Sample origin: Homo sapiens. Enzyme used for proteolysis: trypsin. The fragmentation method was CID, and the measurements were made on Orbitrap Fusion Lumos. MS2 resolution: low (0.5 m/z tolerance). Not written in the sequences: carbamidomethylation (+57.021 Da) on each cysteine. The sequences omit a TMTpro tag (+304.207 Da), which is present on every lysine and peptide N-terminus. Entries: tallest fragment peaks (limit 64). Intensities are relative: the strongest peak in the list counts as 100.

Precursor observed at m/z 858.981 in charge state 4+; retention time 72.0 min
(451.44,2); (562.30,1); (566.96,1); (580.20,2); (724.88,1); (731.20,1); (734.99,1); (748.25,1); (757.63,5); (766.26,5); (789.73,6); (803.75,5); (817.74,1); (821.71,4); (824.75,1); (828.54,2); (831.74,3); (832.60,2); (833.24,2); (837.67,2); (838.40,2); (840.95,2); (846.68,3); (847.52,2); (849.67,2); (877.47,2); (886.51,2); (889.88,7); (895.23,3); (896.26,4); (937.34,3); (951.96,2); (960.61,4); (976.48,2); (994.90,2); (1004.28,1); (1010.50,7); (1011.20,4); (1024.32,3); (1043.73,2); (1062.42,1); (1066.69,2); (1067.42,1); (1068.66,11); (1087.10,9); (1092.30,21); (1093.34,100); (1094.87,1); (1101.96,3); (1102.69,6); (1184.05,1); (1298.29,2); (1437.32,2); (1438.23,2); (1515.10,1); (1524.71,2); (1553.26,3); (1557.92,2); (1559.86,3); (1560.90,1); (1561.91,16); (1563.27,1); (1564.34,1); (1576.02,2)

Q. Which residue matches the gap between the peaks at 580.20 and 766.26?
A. The separation is 186.06, consistent with tryptophan (W) at residue mass 186.08.

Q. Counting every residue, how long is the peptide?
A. A total of 18 residues.

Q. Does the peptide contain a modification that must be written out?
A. No modification to report.

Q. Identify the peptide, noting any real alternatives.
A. VTGYIVEYKEEGKEEWEK, probability 0.99

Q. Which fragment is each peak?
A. 580.20 (y2); 766.26 (y3); 895.23 (y4); 1024.32 (y5); 821.71 (y8^2); 886.51 (y9^2); 1102.69 (y10^2); 789.73 (y11^3); 1298.29 (y13^2); 1010.50 (y17^3); 838.40 (b5); 937.34 (b6); 960.61 (b11^2); 1093.34 (y10-H2O^2)

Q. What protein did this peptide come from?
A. Titin (TTN, Q8WZ42), residues 17379 to 17396.

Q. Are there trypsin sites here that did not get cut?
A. The enzyme failed to cut after K9 and K13, giving a count of 2.